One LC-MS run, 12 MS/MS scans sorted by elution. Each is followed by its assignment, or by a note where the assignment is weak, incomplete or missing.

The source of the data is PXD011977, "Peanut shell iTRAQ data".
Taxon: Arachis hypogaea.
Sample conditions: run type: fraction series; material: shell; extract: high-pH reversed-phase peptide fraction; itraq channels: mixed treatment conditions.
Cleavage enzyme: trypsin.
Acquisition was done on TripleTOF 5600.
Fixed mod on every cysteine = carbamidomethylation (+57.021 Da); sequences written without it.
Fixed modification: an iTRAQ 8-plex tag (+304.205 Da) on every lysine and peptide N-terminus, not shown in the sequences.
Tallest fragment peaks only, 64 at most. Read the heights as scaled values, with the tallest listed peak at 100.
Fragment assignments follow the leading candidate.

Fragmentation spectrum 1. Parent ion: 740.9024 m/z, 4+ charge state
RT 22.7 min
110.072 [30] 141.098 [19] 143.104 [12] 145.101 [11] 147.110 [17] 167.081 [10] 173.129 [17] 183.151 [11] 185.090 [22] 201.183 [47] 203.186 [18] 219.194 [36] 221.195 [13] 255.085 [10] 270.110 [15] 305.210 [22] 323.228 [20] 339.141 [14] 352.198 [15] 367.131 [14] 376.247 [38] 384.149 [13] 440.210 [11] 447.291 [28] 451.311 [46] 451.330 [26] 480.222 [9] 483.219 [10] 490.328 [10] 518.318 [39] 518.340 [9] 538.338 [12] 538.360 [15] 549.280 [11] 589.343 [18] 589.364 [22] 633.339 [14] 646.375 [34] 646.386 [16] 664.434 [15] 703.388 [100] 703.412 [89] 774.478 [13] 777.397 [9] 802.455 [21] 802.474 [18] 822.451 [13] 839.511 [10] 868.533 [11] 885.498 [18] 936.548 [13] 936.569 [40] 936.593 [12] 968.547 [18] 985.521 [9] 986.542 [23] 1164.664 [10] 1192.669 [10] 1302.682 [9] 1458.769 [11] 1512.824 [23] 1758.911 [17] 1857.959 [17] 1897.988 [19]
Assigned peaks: y1 at 451.311; y2 at 538.360; y5 at 839.511; y6 at 936.569; y9 at 1302.682; y11 at 1512.824; y12++ at 822.451; y13 at 1758.911; y14 at 1857.959; b1 at 376.247; b2 at 447.291; b3 at 518.318; b4 at 589.364; b5 at 646.386; b6 at 703.412; b7 at 802.474; b8-H2O at 885.498; b9-H2O at 986.542; a3 at 490.328; a7 at 774.478; internal LN[Deamidated]NH at 480.222; immonium H at 110.072
Candidate sequences:
- AAAAGGVTTVVDMPLN[Deamidated]NHPTTVSK, probability 50%
- AAAAGGVTTVVDMPLNN[Deamidated]HPTTVSK, probability 45%

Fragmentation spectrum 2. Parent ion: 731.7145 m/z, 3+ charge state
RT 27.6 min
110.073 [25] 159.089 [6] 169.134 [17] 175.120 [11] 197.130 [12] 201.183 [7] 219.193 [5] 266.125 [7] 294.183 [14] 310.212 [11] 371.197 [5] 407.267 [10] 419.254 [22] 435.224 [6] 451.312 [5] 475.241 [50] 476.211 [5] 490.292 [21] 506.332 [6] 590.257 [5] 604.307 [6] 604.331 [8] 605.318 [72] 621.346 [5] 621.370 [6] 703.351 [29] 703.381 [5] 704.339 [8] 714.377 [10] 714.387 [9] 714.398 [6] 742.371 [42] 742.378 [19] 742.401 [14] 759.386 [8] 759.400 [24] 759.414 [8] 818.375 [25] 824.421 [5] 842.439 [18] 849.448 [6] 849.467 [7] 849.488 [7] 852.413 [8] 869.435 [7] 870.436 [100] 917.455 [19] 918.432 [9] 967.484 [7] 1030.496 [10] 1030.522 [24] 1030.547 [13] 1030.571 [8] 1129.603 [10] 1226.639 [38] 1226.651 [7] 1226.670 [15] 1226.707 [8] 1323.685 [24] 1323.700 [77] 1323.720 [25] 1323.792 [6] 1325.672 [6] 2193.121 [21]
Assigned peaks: y1 at 175.120; y3 at 475.241; y5 at 703.351; y6 at 818.375; y7 at 917.455; y8 at 1030.522; y9 at 1129.603; y10 at 1226.651; y11 at 1323.700; b1 at 419.254; b2 at 490.292; b3 at 605.318; b4 at 742.378; b5 at 870.436; b6 at 967.484; a4 at 714.387; a5 at 842.439; prec at 2193.121; internal PV-CO at 169.134; internal PV at 197.130; internal HQ at 266.125; internal PPV at 294.183; internal PVL at 310.212; internal PPVL at 407.267; internal PPVLV at 506.332; immonium H at 110.073; immonium W at 159.089
Candidate sequences:
- NAN[Deamidated]HQPPVLVDLDWNR, probability 99%

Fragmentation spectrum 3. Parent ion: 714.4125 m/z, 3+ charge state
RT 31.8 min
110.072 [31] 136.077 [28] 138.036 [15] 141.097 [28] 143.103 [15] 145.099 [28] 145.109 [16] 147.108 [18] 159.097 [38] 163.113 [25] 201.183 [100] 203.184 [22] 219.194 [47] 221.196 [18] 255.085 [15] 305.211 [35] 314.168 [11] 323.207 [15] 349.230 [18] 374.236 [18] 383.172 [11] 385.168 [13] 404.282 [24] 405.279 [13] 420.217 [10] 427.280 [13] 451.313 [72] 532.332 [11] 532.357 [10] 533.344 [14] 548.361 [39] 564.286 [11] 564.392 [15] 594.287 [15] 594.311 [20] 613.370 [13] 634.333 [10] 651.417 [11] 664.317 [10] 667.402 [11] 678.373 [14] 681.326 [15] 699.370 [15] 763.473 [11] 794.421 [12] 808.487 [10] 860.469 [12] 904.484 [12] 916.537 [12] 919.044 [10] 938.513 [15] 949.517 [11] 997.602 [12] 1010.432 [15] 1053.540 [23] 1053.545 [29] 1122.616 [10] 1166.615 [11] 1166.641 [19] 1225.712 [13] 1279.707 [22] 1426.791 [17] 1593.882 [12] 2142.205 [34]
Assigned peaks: y1 at 451.313; y2 at 548.361; y4 at 763.473; y8 at 1225.712; y10++ at 699.370; b1 at 404.282; b2 at 532.332; b6 at 916.537; b7 at 1053.545; b8 at 1166.641; b9 at 1279.707; b12 at 1593.882; y13-H2O++ at 860.469; tag ion at 305.211
Candidate sequences:
- VQIVGDDLLVTNPK with a sodium ion in place of a proton (+21.982 Da); the site is not settled, probability 90%

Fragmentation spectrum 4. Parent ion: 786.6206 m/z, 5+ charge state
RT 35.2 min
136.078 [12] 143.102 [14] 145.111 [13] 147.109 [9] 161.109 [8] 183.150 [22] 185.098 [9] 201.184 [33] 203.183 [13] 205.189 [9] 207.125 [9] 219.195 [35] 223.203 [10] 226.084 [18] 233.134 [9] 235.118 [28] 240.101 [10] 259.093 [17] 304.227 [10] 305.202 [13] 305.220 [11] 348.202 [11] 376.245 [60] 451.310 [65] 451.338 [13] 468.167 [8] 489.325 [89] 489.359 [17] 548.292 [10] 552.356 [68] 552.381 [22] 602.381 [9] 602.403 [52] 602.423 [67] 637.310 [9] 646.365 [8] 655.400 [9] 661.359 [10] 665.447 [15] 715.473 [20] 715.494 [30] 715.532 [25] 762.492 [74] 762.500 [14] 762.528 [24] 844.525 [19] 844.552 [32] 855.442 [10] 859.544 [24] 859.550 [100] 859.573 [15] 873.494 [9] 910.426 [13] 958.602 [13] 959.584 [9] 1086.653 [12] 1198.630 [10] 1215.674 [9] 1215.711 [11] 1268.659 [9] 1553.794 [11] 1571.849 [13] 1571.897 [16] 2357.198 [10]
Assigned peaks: y1 at 451.310; y2 at 552.356; y3 at 665.447; y4 at 762.500; y5 at 859.550; b1 at 376.245; b2 at 489.325; b3 at 602.423; b4 at 715.494; b5 at 844.552; b6 at 958.602; b7 at 1086.653; b8 at 1215.674; y20-NH3++ at 1198.630; internal PH at 235.118; internal PHI at 348.202; internal PHIMTG at 637.310
Candidate sequences:
- AILLENQEQN[Deamidated]GETTLAEPHIMTGVSSPPLTK at M+1, probability 75%
- AILLENQEQ[Deamidated]N[Deamidated]GETTLAEPHIMTGVSSPPLTK, probability 5%
- none of these, probability 20%

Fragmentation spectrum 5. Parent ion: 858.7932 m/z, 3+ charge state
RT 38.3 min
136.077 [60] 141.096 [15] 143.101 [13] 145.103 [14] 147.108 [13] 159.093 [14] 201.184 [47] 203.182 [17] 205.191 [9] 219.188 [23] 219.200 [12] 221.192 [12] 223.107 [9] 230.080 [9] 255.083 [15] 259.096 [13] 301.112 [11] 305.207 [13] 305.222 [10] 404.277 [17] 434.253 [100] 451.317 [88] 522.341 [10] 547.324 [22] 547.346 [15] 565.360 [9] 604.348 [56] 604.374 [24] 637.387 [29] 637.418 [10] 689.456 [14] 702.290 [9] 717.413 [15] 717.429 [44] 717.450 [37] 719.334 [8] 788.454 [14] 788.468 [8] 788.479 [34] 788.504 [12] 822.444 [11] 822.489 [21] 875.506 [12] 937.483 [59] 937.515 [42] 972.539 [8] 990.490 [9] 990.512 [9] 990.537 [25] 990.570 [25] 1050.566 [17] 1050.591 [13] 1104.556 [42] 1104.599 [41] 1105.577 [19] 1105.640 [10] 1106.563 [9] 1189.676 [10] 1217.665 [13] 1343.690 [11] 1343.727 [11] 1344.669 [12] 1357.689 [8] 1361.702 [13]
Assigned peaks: y1 at 451.317; y2 at 637.387; y4 at 822.489; y5 at 937.515; y6 at 1050.591; y9 at 1357.689; b1 at 434.253; b2 at 547.346; b4 at 717.450; b5 at 788.479; b6 at 875.506; b7 at 990.537; b8 at 1104.599; b9 at 1217.665; b11 at 1361.702; b7-H2O at 972.539; b11-H2O at 1343.727; b11-NH3 at 1344.669; a9 at 1189.676; internal N[Deamidated]GQ at 301.112; immonium Y at 136.077; immonium W at 159.093
Candidate sequences:
- EIGLASN[Deamidated]NIGSYIN[Deamidated]GQWK, probability 95%

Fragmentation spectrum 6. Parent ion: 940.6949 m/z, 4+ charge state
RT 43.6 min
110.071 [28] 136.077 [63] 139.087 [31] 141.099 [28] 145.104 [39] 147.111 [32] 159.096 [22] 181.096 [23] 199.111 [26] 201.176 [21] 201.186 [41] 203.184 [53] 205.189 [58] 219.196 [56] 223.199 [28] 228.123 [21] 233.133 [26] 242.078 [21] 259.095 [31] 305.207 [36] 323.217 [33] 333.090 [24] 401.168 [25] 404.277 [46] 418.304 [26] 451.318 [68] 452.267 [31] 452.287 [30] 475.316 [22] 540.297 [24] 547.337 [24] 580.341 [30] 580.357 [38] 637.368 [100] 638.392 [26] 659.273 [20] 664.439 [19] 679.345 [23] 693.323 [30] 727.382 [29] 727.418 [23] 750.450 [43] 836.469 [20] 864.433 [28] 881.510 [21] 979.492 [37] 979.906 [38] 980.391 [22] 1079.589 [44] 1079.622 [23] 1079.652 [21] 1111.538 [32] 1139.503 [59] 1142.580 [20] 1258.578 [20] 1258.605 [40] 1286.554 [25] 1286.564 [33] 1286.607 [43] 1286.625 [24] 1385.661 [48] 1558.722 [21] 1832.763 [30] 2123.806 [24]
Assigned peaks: y1 at 451.318; y2 at 580.357; y5 at 881.510; y7 at 1079.622; y7++ at 540.297; b1 at 452.287; b2 at 580.341; b3 at 727.418; b5 at 979.492; b6 at 1139.503; b7 at 1286.607; b8 at 1385.661; b8++ at 693.323; b14-NH3++ at 979.906; a7 at 1258.605; immonium H at 110.071
Candidate sequences:
- FQFHDCFVNGCDGSM[Oxidation]LLDDTPTMLGEK at M+1, probability 50%
- FQFHDCFVN[Deamidated]GCDGSM[Oxidation]LLDDTPTMLGEK, probability 40%

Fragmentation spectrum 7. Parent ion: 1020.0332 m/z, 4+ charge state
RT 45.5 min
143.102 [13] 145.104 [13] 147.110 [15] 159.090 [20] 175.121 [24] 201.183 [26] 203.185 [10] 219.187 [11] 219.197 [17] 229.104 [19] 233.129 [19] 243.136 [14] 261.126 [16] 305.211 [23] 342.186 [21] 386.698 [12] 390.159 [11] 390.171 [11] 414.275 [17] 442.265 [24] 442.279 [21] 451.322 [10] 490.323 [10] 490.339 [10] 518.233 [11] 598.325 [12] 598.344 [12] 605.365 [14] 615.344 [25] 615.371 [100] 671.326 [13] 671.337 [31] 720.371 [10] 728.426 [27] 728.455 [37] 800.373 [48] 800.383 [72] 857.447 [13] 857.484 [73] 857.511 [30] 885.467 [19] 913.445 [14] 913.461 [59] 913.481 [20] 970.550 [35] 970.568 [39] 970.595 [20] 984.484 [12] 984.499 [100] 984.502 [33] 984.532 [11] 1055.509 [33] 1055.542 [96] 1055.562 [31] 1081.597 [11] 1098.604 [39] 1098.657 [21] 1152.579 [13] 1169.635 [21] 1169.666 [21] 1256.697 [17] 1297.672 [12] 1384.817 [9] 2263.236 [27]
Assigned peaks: y1 at 175.121; y5 at 615.371; y6 at 728.455; y7 at 857.484; y8 at 970.568; y10 at 1169.666; y11 at 1256.697; y17 at 2263.236; b1 at 442.265; b3 at 671.337; b4 at 800.383; b5 at 913.461; b6 at 984.502; b7 at 1055.542; b9 at 1297.672; b15++ at 1152.579; y5-NH3 at 598.344; y9-NH3 at 1081.597; a1 at 414.275; a5 at 885.467; internal IPM at 342.186; immonium W at 159.090; tag ion at 305.211
Candidate sequences:
- HNDELAALETWDN[Deamidated]GKPYEQSAQIEIPMLVR, probability 80%
- HNDELAALETWDNGKPYEQSAQIEIPMLVR at M+1, probability 10%

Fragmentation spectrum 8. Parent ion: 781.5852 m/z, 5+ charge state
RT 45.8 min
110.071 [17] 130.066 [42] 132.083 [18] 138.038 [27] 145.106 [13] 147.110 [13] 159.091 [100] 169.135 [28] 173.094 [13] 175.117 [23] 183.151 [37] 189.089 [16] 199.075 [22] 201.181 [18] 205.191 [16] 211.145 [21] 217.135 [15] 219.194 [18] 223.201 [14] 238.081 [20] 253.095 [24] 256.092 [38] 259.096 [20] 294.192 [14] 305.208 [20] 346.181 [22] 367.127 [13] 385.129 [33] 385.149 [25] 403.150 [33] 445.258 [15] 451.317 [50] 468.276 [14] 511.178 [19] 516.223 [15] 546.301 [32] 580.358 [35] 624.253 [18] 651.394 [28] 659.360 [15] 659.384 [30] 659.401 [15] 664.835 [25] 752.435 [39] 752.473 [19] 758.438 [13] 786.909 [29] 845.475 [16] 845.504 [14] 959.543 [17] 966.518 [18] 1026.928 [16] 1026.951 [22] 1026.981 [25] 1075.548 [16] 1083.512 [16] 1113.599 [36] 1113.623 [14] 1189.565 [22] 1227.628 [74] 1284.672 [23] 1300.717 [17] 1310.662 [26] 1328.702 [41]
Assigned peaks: y1 at 175.117; y3 at 346.181; y4 at 445.258; y5 at 546.301; y6 at 659.384; y7 at 758.438; y8 at 845.475; y10 at 1075.548; y11 at 1189.565; b1 at 468.276; b6 at 966.518; b7 at 1113.599; b8 at 1227.628; b9 at 1328.702; b9++ at 664.835; b11++ at 786.909; b9-H2O at 1310.662; immonium W at 159.091
Candidate sequences:
- YRPSSAFNTPFWTTNSGNPVWNN[Deamidated]N[Deamidated]SVLTVGNR, probability 20%
- YRPSSAFNTPFWTTNSGNPVWNN[Deamidated]NSVLTVGNR at M+1, probability 15%
- YRPSSAFNTPFWTTNSGNPVWN[Deamidated]N[Deamidated]NSVLTVGNR, probability 15%
- YRPSSAFNTPFWTTN[Deamidated]SGNPVWNNNSVLTVGNR at M+1, probability 10%
- none of these, probability 40%

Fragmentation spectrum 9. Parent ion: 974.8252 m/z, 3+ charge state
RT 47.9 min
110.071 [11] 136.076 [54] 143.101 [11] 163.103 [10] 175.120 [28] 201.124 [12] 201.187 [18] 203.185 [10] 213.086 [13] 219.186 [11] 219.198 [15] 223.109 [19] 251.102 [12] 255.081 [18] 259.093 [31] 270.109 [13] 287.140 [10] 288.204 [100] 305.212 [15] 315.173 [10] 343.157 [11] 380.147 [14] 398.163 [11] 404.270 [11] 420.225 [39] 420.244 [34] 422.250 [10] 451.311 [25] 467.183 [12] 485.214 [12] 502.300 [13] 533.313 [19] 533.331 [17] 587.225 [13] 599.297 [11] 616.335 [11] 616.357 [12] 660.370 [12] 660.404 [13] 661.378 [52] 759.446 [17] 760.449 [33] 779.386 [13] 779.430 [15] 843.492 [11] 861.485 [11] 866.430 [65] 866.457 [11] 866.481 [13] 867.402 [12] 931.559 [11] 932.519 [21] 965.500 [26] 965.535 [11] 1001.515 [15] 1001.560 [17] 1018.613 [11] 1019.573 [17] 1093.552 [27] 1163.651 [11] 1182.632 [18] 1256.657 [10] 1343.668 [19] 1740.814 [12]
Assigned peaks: y1 at 175.120; y2 at 288.204; y4 at 502.300; y5 at 616.335; y7 at 866.430; y8 at 965.500; y9 at 1093.552; y11 at 1343.668; y15 at 1740.814; b1 at 420.244; b2 at 533.331; b3 at 661.378; b4 at 760.449; b5 at 861.485; b6 at 932.519; b7 at 1019.573; b8 at 1182.632; b5-H2O at 843.492; b7-H2O at 1001.560; internal VT at 201.124; internal PD at 213.086; internal SY-CO at 223.109; internal SY at 251.102; internal PDG at 270.109; immonium Y at 136.076; tag ion at 305.212
Candidate sequences:
- N[Deamidated]LQVTASYPDGQSYQVSYNVDLR, probability 99%

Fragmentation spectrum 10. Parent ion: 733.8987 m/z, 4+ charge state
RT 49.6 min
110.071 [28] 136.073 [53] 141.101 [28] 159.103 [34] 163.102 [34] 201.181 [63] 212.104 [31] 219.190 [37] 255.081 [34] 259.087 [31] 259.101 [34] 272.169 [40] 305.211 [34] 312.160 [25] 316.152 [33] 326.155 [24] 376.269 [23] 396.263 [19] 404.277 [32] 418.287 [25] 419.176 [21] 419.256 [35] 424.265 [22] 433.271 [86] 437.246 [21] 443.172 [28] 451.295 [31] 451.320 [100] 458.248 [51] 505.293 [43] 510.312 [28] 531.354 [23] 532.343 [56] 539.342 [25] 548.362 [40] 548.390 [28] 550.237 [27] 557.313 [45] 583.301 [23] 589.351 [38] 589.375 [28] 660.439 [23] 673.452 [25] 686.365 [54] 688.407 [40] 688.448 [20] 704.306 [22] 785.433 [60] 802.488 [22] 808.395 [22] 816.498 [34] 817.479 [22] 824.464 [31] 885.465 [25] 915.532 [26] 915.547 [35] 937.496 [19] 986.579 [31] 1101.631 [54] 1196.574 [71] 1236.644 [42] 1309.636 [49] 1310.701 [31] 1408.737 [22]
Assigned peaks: y2 at 272.169; y3 at 458.248; y4 at 557.313; y5 at 686.365; y6 at 785.433; y10 at 1196.574; y11 at 1309.636; y12 at 1408.737; b1 at 433.271; b2 at 532.343; b3 at 589.351; b5 at 816.498; b6 at 915.547; b7 at 986.579; b8 at 1101.631; tag ion at 305.211
Candidate sequences:
- QVGVQVADPVVQVLN[Ammonia-loss]GQEVEVWPR, probability 45%
- QVGVQVADPVVQVLNGQ[Ammonia-loss]EVEVWPR, probability 30%
- none of these, probability 25%

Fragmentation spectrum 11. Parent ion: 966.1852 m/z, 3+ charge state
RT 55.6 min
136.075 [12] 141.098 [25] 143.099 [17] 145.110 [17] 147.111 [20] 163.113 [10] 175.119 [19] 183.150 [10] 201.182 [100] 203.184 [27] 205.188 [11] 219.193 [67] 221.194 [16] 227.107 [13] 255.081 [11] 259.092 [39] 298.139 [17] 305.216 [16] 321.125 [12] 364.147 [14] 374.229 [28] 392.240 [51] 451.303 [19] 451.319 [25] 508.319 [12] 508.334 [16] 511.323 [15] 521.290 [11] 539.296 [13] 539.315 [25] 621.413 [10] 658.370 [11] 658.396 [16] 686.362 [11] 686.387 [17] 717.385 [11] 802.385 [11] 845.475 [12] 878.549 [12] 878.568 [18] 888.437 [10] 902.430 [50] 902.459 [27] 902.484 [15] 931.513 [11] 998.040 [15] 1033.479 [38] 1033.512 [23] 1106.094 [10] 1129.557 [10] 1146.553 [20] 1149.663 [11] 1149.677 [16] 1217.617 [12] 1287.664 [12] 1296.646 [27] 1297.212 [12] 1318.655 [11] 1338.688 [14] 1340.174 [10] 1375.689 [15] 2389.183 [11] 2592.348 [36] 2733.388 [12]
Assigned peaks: y1 at 451.319; y2 at 508.334; y3 at 621.413; y6 at 878.568; y8 at 1149.677; y16++ at 998.040; y18++ at 1106.094; b1 at 392.240; b2 at 539.315; b3 at 686.387; b5 at 902.459; b6 at 1033.512; b8 at 1217.617; b9 at 1318.655; b19 at 2389.183; b18-H2O++ at 1129.557; a2 at 511.323; a3 at 658.396; internal FTD at 364.147
Candidate sequences:
- SFFTDMLATLSNDRN[Deamidated]GVTLGK, probability 95%

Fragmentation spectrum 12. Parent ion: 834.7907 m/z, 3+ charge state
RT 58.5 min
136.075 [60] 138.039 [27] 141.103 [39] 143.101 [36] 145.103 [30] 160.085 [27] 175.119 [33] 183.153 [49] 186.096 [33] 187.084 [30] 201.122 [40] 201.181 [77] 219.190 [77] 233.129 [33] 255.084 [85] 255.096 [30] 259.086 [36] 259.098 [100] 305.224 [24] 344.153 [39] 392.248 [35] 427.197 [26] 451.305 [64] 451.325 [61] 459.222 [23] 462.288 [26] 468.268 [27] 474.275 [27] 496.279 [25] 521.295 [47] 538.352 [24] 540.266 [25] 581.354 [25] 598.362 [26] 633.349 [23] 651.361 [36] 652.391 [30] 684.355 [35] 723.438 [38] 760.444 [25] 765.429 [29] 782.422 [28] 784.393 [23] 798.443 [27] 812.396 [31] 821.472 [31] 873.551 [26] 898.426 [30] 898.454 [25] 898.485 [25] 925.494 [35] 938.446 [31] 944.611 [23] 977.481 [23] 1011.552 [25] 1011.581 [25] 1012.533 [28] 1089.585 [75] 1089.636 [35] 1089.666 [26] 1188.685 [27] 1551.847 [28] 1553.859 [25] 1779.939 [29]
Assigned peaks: y1 at 451.325; y2 at 538.352; y3 at 652.391; y4 at 723.438; b3 at 633.349; b7 at 1089.585; b8 at 1188.685; b13 at 1779.939; y16-H2O++ at 1012.533; immonium Y at 136.075
Candidate sequences:
- RDGQTLNVLVTYDANSK, probability 25%
- RNGQTLN[Deamidated]VLVTYDANSK, probability 15%
- none of these, probability 60%